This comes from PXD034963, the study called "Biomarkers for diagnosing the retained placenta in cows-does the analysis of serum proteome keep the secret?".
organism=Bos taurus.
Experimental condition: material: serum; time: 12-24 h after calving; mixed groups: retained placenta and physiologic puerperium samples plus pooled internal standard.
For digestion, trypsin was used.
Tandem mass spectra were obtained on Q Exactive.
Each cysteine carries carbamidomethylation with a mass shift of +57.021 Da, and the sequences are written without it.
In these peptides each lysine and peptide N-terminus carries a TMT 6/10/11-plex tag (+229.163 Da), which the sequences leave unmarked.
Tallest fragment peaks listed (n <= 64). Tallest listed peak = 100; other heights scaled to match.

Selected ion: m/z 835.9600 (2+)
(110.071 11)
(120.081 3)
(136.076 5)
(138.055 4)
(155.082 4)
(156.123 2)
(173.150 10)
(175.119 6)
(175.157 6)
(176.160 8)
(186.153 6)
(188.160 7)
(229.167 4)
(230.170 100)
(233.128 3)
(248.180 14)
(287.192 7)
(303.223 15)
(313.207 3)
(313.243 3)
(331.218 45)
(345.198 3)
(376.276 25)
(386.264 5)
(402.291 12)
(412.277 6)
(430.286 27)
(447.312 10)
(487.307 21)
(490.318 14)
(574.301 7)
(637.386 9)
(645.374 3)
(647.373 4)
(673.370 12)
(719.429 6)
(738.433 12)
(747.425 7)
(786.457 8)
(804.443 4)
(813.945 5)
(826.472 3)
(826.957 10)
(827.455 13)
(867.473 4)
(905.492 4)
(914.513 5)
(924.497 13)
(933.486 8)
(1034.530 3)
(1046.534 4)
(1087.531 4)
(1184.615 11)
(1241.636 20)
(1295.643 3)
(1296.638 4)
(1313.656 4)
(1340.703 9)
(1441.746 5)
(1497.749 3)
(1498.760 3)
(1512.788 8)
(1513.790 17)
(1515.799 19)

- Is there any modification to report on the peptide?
  No, nothing to report.

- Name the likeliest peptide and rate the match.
  TVGPYGETFNK [99%]

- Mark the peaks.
  120.081  immonium F
136.076  immonium Y
155.082  internal GP
230.170  intact tag
303.223  a1
331.218  b1
376.276  y1
402.291  a2
412.277  b2-H2O
430.286  b2
487.307  b3
490.318  y2
637.386  y3
719.429  a5
738.433  y4
747.425  b5
804.443  b6
826.957  prec-H2O 2+
827.455  prec-H2O 2+ isotope
867.473  y5
905.492  a7
924.497  y6
933.486  b7
1034.530  b8
1184.615  y8
1241.636  y9
1295.643  b10
1296.638  b10 isotope
1340.703  y10

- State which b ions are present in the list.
  b1, b2, b3, b5, b6, b7, b8 and b10.

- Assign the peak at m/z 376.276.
  The peak at m/z 376.276 is the ion y1, which here means the last residue (K), charge 1+.